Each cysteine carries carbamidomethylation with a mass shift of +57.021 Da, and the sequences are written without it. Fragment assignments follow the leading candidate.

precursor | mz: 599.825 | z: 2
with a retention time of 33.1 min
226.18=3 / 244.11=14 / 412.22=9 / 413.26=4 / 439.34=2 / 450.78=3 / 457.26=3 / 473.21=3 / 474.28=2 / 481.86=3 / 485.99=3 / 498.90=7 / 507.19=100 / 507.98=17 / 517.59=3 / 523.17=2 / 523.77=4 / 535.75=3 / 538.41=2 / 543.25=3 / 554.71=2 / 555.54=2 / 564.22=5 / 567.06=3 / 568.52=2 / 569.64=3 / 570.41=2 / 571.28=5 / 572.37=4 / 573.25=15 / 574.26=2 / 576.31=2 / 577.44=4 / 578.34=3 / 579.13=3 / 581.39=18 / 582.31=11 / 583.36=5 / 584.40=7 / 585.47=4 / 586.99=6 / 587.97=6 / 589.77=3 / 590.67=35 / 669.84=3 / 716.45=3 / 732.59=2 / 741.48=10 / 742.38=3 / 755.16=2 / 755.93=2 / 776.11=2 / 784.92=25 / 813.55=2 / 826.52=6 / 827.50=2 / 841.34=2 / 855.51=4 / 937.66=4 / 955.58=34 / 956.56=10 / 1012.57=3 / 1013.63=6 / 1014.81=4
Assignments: none made
Ranked matches: no confident match
Neutral mass: 1197.635 Da

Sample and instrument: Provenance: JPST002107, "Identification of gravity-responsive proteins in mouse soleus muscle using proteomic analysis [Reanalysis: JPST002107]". Material from Mus musculus was analysed. The sample: strain: C57BL/6J; material: soleus muscle; treatment: hypergravity. Cleavage enzyme: trypsin. The mass spectrometer used for acquisition was LTQ Orbitrap Elite. MS2 resolution: low (0.5 m/z tolerance).